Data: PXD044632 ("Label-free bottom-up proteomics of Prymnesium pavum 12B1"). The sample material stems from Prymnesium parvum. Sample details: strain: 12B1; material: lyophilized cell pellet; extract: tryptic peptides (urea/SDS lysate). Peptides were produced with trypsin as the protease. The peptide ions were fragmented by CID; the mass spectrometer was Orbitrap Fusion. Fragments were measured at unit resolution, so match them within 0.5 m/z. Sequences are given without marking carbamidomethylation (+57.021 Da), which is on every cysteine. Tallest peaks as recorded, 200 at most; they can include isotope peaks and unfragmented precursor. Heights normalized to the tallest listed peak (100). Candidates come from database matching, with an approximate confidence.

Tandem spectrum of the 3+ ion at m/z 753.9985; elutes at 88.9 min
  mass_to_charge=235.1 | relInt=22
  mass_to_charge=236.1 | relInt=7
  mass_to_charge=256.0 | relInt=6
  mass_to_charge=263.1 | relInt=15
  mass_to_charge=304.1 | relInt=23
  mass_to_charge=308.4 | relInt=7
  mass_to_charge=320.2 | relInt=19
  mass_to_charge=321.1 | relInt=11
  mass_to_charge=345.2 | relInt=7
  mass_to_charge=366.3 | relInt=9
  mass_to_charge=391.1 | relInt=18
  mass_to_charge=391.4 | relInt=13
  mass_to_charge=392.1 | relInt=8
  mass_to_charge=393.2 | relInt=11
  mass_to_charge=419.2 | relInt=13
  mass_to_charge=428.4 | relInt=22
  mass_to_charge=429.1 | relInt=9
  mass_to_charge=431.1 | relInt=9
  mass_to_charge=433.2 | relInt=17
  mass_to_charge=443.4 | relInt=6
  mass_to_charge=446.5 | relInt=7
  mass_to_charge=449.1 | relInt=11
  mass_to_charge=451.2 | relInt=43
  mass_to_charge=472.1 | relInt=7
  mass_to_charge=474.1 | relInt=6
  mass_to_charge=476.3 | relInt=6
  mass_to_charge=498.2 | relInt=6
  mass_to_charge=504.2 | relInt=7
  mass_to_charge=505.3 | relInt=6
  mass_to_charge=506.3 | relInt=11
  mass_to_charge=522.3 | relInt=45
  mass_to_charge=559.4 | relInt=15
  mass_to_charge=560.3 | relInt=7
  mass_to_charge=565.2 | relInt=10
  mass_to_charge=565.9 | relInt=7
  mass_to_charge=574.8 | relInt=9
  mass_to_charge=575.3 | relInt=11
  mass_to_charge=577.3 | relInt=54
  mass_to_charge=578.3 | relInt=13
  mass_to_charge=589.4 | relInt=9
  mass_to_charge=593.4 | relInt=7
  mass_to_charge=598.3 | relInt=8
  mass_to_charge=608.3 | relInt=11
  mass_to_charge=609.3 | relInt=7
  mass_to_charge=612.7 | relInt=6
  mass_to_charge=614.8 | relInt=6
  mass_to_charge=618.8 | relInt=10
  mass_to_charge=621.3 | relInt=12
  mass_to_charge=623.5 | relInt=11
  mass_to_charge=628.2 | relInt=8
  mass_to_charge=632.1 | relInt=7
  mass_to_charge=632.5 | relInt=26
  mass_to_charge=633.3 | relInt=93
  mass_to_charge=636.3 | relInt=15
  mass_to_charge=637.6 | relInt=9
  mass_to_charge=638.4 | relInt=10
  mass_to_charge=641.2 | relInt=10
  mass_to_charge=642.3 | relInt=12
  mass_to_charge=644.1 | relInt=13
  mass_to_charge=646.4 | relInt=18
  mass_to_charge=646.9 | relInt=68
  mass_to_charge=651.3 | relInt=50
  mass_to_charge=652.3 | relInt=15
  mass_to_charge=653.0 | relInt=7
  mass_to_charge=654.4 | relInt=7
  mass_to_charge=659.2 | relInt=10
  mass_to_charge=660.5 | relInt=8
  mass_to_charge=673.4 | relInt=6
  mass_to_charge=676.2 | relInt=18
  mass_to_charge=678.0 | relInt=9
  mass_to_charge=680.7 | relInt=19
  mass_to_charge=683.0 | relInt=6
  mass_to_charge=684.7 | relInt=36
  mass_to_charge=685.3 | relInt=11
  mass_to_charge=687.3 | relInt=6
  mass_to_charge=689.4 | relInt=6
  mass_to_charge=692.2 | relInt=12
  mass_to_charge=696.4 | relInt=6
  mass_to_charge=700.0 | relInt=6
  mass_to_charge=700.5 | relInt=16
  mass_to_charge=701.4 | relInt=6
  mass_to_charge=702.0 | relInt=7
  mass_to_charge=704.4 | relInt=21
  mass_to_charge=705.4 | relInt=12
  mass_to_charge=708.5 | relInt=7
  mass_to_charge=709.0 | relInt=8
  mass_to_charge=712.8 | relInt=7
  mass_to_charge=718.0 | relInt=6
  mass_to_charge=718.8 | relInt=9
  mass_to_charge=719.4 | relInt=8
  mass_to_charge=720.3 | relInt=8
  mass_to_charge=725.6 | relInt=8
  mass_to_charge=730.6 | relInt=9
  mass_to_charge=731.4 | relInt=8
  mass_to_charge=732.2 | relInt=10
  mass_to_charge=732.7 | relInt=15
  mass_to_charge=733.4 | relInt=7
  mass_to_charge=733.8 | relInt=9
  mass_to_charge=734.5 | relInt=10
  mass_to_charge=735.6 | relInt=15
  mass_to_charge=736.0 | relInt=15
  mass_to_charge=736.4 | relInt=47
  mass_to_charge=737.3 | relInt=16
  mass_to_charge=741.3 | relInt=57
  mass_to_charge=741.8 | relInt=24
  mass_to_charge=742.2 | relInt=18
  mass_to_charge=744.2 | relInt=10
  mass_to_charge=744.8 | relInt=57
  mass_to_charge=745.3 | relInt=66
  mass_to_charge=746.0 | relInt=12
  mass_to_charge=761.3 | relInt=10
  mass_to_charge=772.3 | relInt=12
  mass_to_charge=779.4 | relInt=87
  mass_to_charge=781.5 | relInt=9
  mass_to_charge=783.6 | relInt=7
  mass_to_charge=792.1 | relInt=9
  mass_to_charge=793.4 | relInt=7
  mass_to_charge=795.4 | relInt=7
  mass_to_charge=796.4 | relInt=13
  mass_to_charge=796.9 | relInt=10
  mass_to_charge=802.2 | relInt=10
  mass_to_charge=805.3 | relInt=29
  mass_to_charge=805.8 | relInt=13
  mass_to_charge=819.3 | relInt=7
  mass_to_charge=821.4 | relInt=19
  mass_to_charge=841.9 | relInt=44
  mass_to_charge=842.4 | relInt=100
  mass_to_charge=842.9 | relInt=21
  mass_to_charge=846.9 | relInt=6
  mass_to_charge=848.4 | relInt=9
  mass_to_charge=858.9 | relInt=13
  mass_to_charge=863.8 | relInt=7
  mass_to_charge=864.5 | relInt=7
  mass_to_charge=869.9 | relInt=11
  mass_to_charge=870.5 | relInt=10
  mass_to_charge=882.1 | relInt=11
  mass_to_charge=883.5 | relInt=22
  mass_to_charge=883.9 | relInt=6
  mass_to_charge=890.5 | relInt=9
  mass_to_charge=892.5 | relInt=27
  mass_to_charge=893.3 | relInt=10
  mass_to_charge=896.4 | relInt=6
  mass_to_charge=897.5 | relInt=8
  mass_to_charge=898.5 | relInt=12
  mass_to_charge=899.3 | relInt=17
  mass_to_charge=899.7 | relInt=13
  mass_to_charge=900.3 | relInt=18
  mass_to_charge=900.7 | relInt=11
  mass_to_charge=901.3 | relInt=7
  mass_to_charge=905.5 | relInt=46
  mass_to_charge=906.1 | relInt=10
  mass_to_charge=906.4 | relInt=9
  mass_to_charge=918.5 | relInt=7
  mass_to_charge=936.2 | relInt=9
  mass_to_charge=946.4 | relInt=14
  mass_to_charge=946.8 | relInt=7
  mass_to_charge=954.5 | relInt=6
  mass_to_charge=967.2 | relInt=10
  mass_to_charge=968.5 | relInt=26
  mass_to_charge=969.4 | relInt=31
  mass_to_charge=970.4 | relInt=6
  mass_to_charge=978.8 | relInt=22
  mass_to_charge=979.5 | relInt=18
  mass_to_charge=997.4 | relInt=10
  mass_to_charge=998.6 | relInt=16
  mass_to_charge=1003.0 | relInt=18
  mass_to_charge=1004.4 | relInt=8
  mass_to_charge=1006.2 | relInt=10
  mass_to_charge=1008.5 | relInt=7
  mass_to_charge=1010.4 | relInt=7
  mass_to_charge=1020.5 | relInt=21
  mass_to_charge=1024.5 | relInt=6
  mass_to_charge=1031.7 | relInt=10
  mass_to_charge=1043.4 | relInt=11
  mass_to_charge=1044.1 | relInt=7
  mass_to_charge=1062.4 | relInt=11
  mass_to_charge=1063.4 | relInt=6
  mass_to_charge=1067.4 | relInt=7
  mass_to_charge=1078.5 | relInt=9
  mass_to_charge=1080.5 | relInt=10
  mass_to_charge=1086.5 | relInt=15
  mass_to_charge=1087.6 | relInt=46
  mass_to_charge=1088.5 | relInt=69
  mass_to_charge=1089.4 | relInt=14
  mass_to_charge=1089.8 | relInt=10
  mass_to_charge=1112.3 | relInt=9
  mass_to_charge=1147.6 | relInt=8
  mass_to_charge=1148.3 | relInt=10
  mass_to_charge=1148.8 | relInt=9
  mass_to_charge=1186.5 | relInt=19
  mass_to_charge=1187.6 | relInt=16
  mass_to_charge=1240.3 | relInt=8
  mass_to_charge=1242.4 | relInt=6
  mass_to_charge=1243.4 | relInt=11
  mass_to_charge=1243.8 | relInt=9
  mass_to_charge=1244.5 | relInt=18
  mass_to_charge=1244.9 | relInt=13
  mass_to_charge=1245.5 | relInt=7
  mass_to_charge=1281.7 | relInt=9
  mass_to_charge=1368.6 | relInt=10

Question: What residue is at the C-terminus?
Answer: Arginine, i.e. R.

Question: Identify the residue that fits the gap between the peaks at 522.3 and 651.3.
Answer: The two peaks differ by 129.0; this matches glutamate (E), residue mass 129.0.

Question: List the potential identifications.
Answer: RGEYDDFNDQQLQEAFER [very high, 99%]

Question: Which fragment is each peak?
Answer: 633.3: y5-H2O, 779.4: y6, 741.3: b12++, 651.3: y5, 736.4: b6, 905.5: b15++, 522.3: y4, 451.2: y3, 684.7: b11++, 892.5: y7, 632.5: y10++, 1020.5: y8, 737.3: b6 iso1, 652.3: y5 iso1, 621.3: b5, 506.3: b4, 869.9: b14++, 893.3: y7 iso1, 997.4: b8, 761.3: y6-H2O, 1368.6: b11, 574.8: y9++, 689.4: y11++

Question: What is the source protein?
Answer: Uncharacterized protein (AB1Y20_019231, A0AB34JTI3), residues 358 to 375.

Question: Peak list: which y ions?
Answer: y3, y4, y5, y6, y7, y8, y9, y10 and y11.